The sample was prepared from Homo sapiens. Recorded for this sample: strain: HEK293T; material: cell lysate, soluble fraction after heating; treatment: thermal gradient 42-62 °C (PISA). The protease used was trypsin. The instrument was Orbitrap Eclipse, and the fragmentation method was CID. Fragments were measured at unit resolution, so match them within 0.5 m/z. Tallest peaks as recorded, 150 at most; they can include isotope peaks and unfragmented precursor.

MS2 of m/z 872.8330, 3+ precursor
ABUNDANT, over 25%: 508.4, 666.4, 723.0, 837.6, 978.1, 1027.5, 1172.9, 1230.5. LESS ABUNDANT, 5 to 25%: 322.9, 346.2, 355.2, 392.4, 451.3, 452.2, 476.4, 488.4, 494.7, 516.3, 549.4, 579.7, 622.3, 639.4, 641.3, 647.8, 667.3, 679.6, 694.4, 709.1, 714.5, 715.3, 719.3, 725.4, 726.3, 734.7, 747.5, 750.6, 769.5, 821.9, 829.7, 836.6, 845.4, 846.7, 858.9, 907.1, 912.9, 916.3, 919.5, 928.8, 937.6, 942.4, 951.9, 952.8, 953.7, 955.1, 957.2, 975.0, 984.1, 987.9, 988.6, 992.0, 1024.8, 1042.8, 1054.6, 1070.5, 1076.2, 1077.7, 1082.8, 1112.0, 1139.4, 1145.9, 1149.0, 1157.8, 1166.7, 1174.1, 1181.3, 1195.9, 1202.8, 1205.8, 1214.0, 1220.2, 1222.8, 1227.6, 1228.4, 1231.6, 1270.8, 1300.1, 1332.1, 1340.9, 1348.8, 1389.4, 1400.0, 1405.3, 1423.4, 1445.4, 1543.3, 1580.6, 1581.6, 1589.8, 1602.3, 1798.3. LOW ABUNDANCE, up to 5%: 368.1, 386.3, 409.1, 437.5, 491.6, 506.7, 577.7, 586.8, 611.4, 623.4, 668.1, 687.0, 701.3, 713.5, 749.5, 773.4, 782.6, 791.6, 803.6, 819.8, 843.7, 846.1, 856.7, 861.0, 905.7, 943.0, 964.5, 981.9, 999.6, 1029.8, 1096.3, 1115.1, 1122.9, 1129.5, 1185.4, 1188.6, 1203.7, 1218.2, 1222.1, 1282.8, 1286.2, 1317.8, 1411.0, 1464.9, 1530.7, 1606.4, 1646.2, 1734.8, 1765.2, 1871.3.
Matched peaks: 488.4 (y4) | 714.5 (y6 +IL) | 928.8 (y8 +TL) | 1172.9 (y10 +PF) | 1400.0 (y12 +NL) | 1602.3 (y14 +MA) | 1765.2 (y15 +Y) | 508.4 (b3++ +(+304.21)-DK(+304.21)Y) | 1332.1 (b6 +MAN) | 666.4 (b6++) | 723.0 (b7++ +L) | 845.4 (b9++ +PF) | 1157.8 (b15++) | 1149.0 (b15-H2O++) | 392.4 (a1) | 1174.1 (y10 M+1)
Possible sequences:
#1 (+304.21)-DK(+304.21)YMANLPFTLILANQR, 0.95
Chemical formula: C107[13C]14H196N26[15N]4O31S | Precursor mass error: +0.7 ppm | Explained intensity: 26% | Cleavages seen: 9 of 16 | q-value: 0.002 | Protein match: Rho GTPase-activating protein 5 (ARHGAP5, Q13017) | Organism: Homo sapiens | Observed mass: 2615.477 Da